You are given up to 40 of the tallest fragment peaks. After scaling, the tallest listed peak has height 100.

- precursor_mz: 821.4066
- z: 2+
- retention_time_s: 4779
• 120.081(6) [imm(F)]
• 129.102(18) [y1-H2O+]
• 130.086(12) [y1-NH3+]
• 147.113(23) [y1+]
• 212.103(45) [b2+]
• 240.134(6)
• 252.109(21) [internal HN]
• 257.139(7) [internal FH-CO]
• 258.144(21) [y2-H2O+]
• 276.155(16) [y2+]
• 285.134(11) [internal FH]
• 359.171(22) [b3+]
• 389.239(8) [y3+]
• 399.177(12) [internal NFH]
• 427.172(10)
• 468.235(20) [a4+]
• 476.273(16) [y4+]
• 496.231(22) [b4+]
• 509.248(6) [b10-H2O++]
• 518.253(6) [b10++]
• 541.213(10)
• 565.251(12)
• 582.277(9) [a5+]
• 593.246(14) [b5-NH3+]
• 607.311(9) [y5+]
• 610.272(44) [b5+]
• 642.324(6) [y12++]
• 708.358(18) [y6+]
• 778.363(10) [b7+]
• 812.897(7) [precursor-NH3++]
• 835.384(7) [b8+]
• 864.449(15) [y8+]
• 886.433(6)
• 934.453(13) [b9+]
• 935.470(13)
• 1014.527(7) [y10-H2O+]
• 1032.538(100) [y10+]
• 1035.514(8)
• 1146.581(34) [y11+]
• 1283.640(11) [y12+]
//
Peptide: PNFHNPAGVTMSLEK - confident, 99%
Modified residues: none | Theoretical neutral mass: 1640.7981 Da | Share of listed intensity explained: 90% | Bond coverage: 12 of 14 | Taxon: Fervidobacterium pennivorans | Observed mass: 1640.799 Da

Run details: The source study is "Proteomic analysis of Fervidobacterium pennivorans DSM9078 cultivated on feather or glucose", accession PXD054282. Sample origin: Fervidobacterium pennivorans DSM 9078. Sample conditions: strain: DSM 9078; genome: CP003260. Proteins were proteolysed with trypsin. These spectra were measured on Orbitrap Exploris 480.